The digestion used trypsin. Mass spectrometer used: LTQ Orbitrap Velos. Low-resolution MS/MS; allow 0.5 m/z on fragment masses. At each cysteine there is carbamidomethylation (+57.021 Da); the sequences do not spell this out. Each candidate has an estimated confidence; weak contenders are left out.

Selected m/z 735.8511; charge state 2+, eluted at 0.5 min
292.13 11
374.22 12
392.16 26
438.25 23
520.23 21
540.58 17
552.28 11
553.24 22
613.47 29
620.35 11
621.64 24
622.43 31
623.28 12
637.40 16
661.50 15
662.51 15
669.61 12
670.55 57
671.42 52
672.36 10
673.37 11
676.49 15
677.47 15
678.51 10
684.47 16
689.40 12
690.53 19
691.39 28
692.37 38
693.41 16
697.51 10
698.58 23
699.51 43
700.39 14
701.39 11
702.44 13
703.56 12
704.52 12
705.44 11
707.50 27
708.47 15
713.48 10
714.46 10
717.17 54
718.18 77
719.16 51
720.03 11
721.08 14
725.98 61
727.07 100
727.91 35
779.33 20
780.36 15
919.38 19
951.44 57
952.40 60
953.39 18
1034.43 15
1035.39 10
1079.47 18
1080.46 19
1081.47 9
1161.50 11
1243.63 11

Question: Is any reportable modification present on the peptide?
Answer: Negative.

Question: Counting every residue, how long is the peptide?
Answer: 13 residues in total.

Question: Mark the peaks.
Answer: 438.25 (y4+) | 552.28 (y5+ +N) | 779.33 (y7+ +NI) | 951.44 (y9+ +GD) | 1079.47 (y10+ +K) | 670.55 (y12++ +PY) | 392.16 (b3+ +MPY) | 520.23 (b4+ +K) | 692.37 (b6+ +GD) | 919.38 (b8+ +NI) | 1161.50 (b11+ +NGA) | 292.13 (y2-H2O+) | 374.22 (b3-H2O+) | 727.07 (prec-H2O++) | 693.41 (b6+ M+1)

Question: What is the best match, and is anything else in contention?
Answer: MPYKGDNINGAYK
P(correct): 99%

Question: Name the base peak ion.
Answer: mz=727.07; ion=prec-H2O++; description=the whole peptide after loss of water

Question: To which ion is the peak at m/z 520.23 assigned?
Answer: That's b4+ at m/z 520.23, in other words the first 4 residues (MPYK), charge 1+.

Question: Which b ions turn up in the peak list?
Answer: b3, b4, b6, b8 and b11.